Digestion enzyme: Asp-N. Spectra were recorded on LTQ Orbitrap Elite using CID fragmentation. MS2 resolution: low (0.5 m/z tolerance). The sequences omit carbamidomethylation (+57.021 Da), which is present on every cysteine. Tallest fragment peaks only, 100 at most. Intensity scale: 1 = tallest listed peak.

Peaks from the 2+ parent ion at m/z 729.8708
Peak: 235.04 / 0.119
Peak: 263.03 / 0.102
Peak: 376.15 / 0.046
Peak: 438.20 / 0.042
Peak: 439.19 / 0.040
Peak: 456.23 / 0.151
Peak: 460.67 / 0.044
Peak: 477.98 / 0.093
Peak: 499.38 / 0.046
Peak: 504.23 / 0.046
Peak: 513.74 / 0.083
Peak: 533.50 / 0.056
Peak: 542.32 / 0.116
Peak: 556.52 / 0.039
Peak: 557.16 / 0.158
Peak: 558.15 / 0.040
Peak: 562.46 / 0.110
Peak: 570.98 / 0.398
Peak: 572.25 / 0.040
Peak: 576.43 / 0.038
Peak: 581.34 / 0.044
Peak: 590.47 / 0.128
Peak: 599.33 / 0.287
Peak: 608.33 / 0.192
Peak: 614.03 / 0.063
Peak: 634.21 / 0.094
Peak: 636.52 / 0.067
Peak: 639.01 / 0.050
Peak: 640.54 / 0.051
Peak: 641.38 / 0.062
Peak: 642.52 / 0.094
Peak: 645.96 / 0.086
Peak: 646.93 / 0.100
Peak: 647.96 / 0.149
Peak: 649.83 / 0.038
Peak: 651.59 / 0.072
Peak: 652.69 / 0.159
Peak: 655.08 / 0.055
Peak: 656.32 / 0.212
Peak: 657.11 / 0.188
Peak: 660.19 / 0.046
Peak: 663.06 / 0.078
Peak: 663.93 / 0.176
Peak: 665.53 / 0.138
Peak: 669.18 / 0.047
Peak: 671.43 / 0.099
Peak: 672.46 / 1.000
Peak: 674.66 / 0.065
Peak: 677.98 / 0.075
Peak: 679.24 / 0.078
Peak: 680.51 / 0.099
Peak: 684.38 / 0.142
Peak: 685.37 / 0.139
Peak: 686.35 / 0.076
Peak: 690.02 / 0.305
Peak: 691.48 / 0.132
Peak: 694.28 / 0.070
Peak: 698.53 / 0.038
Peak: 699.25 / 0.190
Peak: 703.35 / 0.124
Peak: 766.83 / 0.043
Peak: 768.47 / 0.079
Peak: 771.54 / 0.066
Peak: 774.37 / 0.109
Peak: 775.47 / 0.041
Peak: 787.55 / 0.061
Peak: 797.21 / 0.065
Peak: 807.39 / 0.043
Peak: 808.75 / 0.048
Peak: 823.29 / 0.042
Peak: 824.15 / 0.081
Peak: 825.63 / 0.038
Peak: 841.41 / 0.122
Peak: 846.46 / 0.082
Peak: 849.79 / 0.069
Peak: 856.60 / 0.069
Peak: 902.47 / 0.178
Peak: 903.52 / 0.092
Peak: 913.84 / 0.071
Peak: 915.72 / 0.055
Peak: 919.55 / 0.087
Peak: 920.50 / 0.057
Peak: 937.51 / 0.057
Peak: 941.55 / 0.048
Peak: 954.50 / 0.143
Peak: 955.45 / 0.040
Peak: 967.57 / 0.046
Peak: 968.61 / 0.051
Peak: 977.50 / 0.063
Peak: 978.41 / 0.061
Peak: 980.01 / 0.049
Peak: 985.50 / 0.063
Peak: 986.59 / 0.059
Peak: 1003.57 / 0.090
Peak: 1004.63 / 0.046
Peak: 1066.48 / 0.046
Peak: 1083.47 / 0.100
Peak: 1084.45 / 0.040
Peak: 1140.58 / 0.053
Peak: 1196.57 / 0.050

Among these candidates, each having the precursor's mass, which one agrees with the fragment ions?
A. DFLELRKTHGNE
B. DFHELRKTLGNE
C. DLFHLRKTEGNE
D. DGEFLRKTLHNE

A, namely DFLELRKTHGNE.

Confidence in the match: almost certain
Fragment assignments: 235.04: a2; 263.03: b2; 376.15: b3; 438.20: y4-H2O; 456.23: y4; 477.98: y8^2; 542.32: y9^2; 557.16: y5; 558.15: y5 13C; 570.98: b9^2; 656.32: b11^2; 672.46: y11^2; 774.37: b6; 775.47: b6 13C; 841.41: y7; 902.47: b7; 903.52: b7 13C; 937.51: y8-NH3; 954.50: y8; 955.45: y8 13C; 985.50: b8-H2O; 1003.57: b8; 1004.63: b8 13C; 1066.48: y9-NH3; 1083.47: y9; 1084.45: y9 13C; 1140.58: b9; 1196.57: y10